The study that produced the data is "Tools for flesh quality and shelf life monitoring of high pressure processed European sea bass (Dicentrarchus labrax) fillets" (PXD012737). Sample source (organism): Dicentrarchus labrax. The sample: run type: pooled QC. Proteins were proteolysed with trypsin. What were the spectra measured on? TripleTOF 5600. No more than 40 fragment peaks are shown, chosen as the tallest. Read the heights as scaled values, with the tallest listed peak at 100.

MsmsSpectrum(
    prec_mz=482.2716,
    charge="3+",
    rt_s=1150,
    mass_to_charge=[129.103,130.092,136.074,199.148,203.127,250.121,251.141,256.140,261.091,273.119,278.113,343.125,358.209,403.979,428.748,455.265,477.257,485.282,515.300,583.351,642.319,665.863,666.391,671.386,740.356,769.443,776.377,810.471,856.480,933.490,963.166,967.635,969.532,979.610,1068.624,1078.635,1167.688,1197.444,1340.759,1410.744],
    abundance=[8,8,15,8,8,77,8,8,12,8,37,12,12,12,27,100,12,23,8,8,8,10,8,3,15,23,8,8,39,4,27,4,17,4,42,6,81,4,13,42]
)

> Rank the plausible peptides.
#1 NYVVLSWKPPGGK (secure, 99%)

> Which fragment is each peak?
358.209  y4
455.265  y5
583.351  y6
769.443  y7
856.480  y8
485.282  y9 2+
1068.624  y10
1167.688  y11
278.113  b2
129.103  y1-H2O
261.091  b2-NH3
250.121  a2
515.300  int LSWK
136.074  imm(Y)

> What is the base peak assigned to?
The m/z 455.265 peak is y5, meaning the last 5 residues (PPGGK), charge 1+.

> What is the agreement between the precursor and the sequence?
Computed m/z 482.2698, giving +3.8 ppm error.

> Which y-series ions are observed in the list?
y4, y5, y6, y7, y8, y9, y10 and y11.